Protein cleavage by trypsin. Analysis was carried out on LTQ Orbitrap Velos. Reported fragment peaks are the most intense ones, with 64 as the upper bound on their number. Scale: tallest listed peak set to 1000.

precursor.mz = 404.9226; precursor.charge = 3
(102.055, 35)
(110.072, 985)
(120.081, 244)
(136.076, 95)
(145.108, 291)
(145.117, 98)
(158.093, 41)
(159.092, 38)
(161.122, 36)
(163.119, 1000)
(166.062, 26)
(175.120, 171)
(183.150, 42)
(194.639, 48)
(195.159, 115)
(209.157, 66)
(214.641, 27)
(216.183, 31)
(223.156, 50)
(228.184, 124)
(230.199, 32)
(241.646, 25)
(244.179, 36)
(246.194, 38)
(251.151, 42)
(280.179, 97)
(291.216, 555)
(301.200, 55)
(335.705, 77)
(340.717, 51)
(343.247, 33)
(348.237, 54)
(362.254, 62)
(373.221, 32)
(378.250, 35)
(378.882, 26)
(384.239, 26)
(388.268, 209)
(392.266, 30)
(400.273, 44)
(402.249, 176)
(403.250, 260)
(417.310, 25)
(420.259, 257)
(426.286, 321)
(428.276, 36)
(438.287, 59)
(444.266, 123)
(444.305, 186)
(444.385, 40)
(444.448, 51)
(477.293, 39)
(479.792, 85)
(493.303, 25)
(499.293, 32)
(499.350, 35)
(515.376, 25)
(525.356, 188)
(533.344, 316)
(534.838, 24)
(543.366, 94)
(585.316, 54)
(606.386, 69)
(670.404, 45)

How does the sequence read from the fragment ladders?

The uncharged mass of the precursor at m/z 404.9226 (3+) is 1211.746 Da.

Beginning at water plus a proton (19.018), read the y ions from the C-terminus:
y1 291.216: +272.198 = K(+144.10)
y2 420.259: +129.043 = E
y3 533.344: +113.085 = L/I
y4 670.404: +137.060 = H
Subtract the last y ion from the whole peptide (MH+): 542.35 = a stretch that the mass alone does not identify

Here is the b series, read from the N-terminus and starting from a proton (1.007):
b1 244.179: +243.172 = V with the terminal +144.10
b2 343.247: +99.068 = V
b4 543.366: +200.119 = maybe L/I + S, or T + V; order not shown

Putting the steps together: (+144.10)-VV[gap 200.119]HLEK(+144.10). This is not a full sequence. Leu and Ile weigh the same, so both are written L.

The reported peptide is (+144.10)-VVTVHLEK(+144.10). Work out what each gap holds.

200.119 = TV (calculated 200.116)
Total: 1211.748 Da calculated, 1211.746 Da from the precursor.

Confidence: confident, 99%
Ions assigned:
291.216  y1
420.259  y2
533.344  y3
670.404  y4
335.705  y4++
244.179  b1
343.247  b2
543.366  b4
340.717  b5++
402.249  y2-H2O
426.286  b3-H2O
525.356  b4-H2O
216.183  a1
223.156  HL-CO internal
251.151  HL internal
102.055  E immonium
110.072  H immonium